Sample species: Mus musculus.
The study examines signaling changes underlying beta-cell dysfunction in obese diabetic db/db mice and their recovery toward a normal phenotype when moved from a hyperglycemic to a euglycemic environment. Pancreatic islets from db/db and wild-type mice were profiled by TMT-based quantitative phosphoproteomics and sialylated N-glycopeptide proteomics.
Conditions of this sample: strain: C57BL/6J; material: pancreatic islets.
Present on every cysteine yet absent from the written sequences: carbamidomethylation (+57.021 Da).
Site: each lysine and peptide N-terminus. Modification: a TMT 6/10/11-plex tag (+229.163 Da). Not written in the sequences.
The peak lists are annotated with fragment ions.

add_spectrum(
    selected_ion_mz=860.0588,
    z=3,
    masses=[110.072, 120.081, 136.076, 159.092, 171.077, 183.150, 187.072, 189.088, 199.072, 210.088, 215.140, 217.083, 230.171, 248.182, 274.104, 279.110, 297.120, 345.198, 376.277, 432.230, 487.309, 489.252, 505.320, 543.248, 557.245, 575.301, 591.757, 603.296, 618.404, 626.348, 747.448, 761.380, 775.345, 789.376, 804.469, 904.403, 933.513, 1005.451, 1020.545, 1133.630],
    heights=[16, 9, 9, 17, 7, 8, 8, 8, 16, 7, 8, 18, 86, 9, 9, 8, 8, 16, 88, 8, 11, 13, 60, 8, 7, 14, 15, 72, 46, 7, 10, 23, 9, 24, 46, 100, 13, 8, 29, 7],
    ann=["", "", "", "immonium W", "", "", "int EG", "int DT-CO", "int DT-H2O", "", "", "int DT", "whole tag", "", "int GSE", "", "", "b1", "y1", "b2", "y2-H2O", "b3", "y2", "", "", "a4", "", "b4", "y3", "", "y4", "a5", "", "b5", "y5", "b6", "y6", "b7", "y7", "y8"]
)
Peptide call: DSGNWDTS[+79.9663]GSELSEGELEK
Certainty: 0.60
Not ruled out: DSGNWDTSGS[+79.9663]ELSEGELEK (0.35)
Positional isomers that this scan does not fully resolve.
Source protein: Pre-mRNA-processing factor 40 homolog A (Prpf40a, Q9R1C7)
Residues: 922-940
Taxon: Mus musculus